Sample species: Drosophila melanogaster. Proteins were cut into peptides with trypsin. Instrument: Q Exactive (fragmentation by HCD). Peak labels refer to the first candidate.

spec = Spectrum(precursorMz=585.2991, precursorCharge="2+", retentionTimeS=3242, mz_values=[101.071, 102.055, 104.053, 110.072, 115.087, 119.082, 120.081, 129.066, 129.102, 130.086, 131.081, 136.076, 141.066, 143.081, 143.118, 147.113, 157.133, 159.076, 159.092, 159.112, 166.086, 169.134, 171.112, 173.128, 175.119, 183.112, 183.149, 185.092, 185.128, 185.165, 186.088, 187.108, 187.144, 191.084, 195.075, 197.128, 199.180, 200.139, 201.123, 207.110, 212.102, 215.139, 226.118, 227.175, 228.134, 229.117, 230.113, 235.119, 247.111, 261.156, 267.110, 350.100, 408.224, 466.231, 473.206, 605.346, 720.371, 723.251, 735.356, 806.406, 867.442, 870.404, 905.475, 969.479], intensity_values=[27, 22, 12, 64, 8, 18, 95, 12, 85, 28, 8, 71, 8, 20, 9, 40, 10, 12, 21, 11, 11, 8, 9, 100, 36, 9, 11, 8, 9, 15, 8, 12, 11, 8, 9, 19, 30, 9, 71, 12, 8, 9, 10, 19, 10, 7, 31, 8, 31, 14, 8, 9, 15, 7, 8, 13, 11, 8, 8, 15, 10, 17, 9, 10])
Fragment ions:
- 173.128: a2
- 120.081: Imm-F
- 129.102: y1-H2O
- 201.123: b2
- 147.113: y1
- 130.086: y1-NH3
- 870.404: y7
- 408.224: y3
- 806.406: y7-CH4SO
- 261.156: y2
- 104.053: Imm-M
- 969.479: y8
- 183.112: b2-H2O
- 905.475: y8-CH4SO
- 350.100: internal SM(ox)D
Assignment: SLVSM(ox)DIFNK, 0.99
Formula: C51H84N12O17S
Monoisotopic mass: 1168.5798 Da
Bond coverage: 5 of 9
Protein's organism: Drosophila melanogaster
Measured neutral mass: 1168.584 Da
Specificity: one end was not made by the enzyme
Residues the ladder does not order: S1-L2, S4-I7